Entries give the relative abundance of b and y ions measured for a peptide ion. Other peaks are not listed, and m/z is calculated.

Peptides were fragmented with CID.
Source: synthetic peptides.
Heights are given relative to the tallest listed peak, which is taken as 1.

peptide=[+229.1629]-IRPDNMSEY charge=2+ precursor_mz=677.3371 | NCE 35
[
343.254 ... 0.04 [b_1]
356.221 ... 0.62 [b_4^2]
398.156 ... 0.03 [y_3]
413.243 ... 0.10 [b_5^2]
478.763 ... 0.08 [b_6^2]
499.355 ... 0.09 [b_2]
522.279 ... 0.21 [b_7^2]
529.196 ... 0.03 [y_4]
586.800 ... 1.00 [b_8^2]
596.408 ... 0.60 [b_3]
643.239 ... 0.04 [y_5]
711.435 ... 0.27 [b_4]
825.478 ... 0.04 [b_5]
855.319 ... 0.06 [y_7]
956.518 ... 0.06 [b_6]
1011.420 ... 0.03 [y_8]
1043.551 ... 0.08 [b_7]
1172.593 ... 0.06 [b_8]
]

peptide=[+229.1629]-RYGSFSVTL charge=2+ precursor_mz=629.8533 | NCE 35
[
233.150 ... 0.10 [y_2]
347.198 ... 0.01 [b_4^2]
386.271 ... 0.07 [b_1]
420.732 ... 0.05 [b_5^2]
464.248 ... 0.29 [b_6^2]
513.782 ... 0.44 [b_7^2]
549.335 ... 0.03 [b_2]
564.306 ... 1.00 [b_8^2]
566.318 ... 0.02 [y_5]
606.356 ... 0.02 [b_3]
693.388 ... 0.01 [b_4]
840.457 ... 0.03 [b_5]
873.435 ... 0.01 [y_8]
927.489 ... 0.08 [b_6]
1026.557 ... 0.17 [b_7]
1127.605 ... 0.02 [b_8]
]

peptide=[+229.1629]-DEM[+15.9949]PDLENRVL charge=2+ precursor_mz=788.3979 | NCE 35
[
345.197 ... 0.11 [b_1]
474.240 ... 0.22 [b_2]
501.314 ... 0.33 [y_4]
621.275 ... 0.11 [b_3]
673.316 ... 0.22 [b_9^2]
722.851 ... 0.22 [b_10^2]
743.441 ... 1.00 [y_6]
833.355 ... 0.44 [b_5]
955.521 ... 0.22 [y_8]
1075.482 ... 0.22 [b_7]
]

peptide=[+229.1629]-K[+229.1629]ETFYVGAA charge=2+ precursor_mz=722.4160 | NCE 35
[
482.797 ... 0.23 [b_4^2]
564.329 ... 1.00 [b_5^2]
587.428 ... 0.03 [b_1]
613.863 ... 0.92 [b_6^2]
642.374 ... 1.00 [b_7^2]
677.892 ... 0.96 [b_8^2]
817.518 ... 0.02 [b_3]
964.587 ... 0.08 [b_4]
1127.650 ... 0.10 [b_5]
1226.719 ... 0.03 [b_6]
]

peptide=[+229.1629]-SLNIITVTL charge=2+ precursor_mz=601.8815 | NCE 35
[
233.150 ... 0.43 [y_2]
332.218 ... 0.05 [y_3]
433.266 ... 0.10 [y_4]
544.329 ... 0.05 [b_3]
546.350 ... 0.12 [y_5]
657.413 ... 0.05 [b_4]
770.497 ... 0.23 [b_5]
871.545 ... 0.18 [b_6]
970.613 ... 1.00 [b_7]
]

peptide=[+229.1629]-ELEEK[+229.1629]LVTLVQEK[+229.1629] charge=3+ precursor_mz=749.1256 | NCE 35
[
359.213 ... 0.10 [b_1]
376.276 ... 0.23 [y_1]
472.297 ... 0.05 [b_2]
473.792 ... 0.01 [y_6^2]
505.318 ... 0.21 [y_2]
544.324 ... 0.35 [b_5^2]
601.339 ... 0.49 [b_3]
633.377 ... 0.47 [y_3]
650.400 ... 0.77 [b_7^2]
700.924 ... 0.51 [b_8^2]
730.382 ... 0.13 [b_4]
732.445 ... 0.36 [y_4]
757.466 ... 0.50 [b_9^2]
758.497 ... 0.23 [y_9^2]
807.000 ... 0.41 [b_10^2]
823.019 ... 0.19 [y_10^2]
845.529 ... 0.22 [y_5]
871.029 ... 0.34 [b_11^2]
887.540 ... 0.11 [y_11^2]
935.551 ... 0.32 [b_12^2]
944.082 ... 0.27 [y_12^2]
946.577 ... 0.54 [y_6]
1045.646 ... 1.00 [y_7]
1087.640 ... 0.02 [b_5]
1158.729 ... 0.06 [y_8]
1200.724 ... 0.02 [b_6]
1299.792 ... 0.04 [b_7]
1400.840 ... 0.02 [b_8]
1513.924 ... 0.01 [b_9]
1612.993 ... 0.02 [b_10]
]

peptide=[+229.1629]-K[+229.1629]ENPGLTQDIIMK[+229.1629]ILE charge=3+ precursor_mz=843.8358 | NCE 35
[
358.739 ... 0.07 [b_2^2]
415.760 ... 0.07 [b_3^2]
464.287 ... 0.02 [b_4^2]
492.798 ... 0.10 [b_5^2]
549.340 ... 0.11 [b_6^2]
587.428 ... 0.03 [b_1]
599.863 ... 0.15 [b_7^2]
602.365 ... 0.07 [y_8^2]
663.893 ... 0.21 [b_8^2]
716.471 ... 0.07 [b_2]
721.406 ... 1.00 [b_9^2]
731.486 ... 0.16 [y_4]
777.948 ... 0.62 [b_10^2]
801.971 ... 0.02 [y_12^2]
830.514 ... 0.10 [b_3]
834.490 ... 0.08 [b_11^2]
862.527 ... 0.25 [y_5]
900.010 ... 0.11 [b_12^2]
975.611 ... 0.23 [y_6]
984.588 ... 0.02 [b_5]
1078.639 ... 0.07 [b_13^2]
1088.695 ... 0.15 [y_7]
1097.672 ... 0.07 [b_6]
1135.182 ... 0.03 [b_14^2]
1198.720 ... 0.03 [b_7]
1203.722 ... 0.10 [y_8]
1331.781 ... 0.05 [y_9]
1432.828 ... 0.05 [y_10]
]

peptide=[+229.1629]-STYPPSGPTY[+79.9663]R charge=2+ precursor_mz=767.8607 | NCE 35
[
317.202 ... 0.07 [b_1]
418.250 ... 0.22 [b_2]
477.708 ... 0.02 [y_8^2]
519.196 ... 0.02 [y_3]
559.239 ... 0.01 [y_9^2]
581.313 ... 0.82 [b_3]
616.249 ... 0.06 [y_4]
673.271 ... 0.13 [y_5]
678.366 ... 0.05 [b_4]
760.303 ... 0.13 [y_6]
857.355 ... 0.17 [y_7]
862.451 ... 0.10 [b_6]
919.472 ... 0.09 [b_7]
954.408 ... 1.00 [y_8]
1117.471 ... 0.12 [y_9]
1218.519 ... 0.06 [y_10]
1360.602 ... 0.04 [b_10]
]